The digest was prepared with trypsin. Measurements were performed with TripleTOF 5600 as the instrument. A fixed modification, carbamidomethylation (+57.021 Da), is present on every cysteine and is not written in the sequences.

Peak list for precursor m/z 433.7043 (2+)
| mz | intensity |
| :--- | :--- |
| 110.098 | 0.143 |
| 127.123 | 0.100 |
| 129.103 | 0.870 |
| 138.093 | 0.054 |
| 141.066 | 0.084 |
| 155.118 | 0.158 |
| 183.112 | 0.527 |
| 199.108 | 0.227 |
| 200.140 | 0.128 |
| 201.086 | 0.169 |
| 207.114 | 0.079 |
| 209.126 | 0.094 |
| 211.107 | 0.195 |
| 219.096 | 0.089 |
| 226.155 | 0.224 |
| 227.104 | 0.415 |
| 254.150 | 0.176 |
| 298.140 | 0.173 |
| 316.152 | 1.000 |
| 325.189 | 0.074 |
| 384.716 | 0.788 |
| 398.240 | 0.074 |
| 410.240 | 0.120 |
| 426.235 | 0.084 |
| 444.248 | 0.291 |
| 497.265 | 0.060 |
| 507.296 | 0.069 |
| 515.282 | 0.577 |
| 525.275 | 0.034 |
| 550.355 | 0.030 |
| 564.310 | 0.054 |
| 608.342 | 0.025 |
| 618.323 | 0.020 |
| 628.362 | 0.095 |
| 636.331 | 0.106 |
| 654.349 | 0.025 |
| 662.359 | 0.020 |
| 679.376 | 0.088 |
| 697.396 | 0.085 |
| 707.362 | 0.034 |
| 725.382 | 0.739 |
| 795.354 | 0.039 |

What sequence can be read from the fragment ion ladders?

A precursor at m/z 433.7043 with charge 2+ means a neutral mass of 865.394 Da.

y ions: C-terminus first, starting mass water plus a proton (19.018):
y2 219.096: +200.078 = a gap that may be A + E (this step gives no order)
y3 316.152: +97.056 = P
y4 444.248: +128.096 = K
y5 515.282: +71.034 = A
y6 628.362: +113.080 = L/I
y7 795.354: +166.992 = S(+79.97)
Interval from the last y ion to the full peptide (MH+): 71.05 = A

These steps get as far as AS[Phospho]LAKP(200.078 Da), leaving the gaps open. I and L are not distinguished.

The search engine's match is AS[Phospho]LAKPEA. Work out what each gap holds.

200.078 Da is EA, whose residues add up to 200.080.
The whole peptide comes to 865.395 Da, against 865.394 measured.

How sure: almost certain
Assigned peaks:
m/z 141.07: b2-H3PO4
m/z 199.11: int PE-CO
m/z 200.14: int AK
m/z 201.09: y2-H2O
m/z 219.10: y2
m/z 226.16: int KP
m/z 227.10: int PE
m/z 254.15: b3-H3PO4
m/z 298.14: y3-H2O
m/z 316.15: y3
m/z 325.19: b4-H3PO4
m/z 384.72: precursor-H3PO4(2+)
m/z 426.24: y4-H2O
m/z 444.25: y4
m/z 497.27: y5-H2O
m/z 515.28: y5
m/z 628.36: y6
m/z 679.38: b7-H3PO4
m/z 697.40: y7-H3PO4
m/z 795.35: y7